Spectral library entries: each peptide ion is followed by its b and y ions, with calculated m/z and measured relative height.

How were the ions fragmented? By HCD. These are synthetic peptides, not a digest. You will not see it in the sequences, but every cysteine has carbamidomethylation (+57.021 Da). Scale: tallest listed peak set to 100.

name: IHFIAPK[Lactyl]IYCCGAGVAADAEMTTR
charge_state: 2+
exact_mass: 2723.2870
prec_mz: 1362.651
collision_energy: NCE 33
mz: [398.219,251.150,708.334,582.340,511.303,1249.584,1121.526,965.436,508.255,175.119]
intensity: [100,74,26,18,16,13,9,8,7,5]
assignment: ["b3","b2","y6","b5","b4","y13","y11","y9","y4","y1"]

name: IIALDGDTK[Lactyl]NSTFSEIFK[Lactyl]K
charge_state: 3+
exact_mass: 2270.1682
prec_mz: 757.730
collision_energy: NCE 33
mz: [227.175,494.297,823.456,347.229,970.524,298.213,607.381,1272.647,147.113,1071.572,1158.604,736.424,698.372,526.324,799.420,1079.549,1113.579,411.297,999.536,1472.763,557.293,1573.811,500.271,1200.611,583.345,1664.801,485.766]
intensity: [100,83,76,73,67,67,38,33,32,31,26,23,10,9,8,6,5,5,5,4,3,3,2,2,2,2,1]
assignment: ["b2","y3","y6","y2","y7","b3","y4","y10","y1","y8","y9","y5","b7","b5","b8","y18²⁺","b10","b4","b9","y11","b10²⁺","y12","b9²⁺","b11","b6","b15","y7²⁺"]

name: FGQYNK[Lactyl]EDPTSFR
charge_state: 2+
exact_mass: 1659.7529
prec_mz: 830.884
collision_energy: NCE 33
mz: [607.320,333.156,175.119,851.389,722.347,205.097,1165.548,322.187,1051.505,409.219,1328.612,610.262,510.267,664.810,496.219,810.378,583.278]
intensity: [100,29,26,15,13,11,10,10,9,8,7,4,3,2,2,2,1]
assignment: ["y5","b3","y1","y7","y6","b2","y9","y2","y8","y3","y10","b5","y4","y10²⁺","b4","b6","y9²⁺"]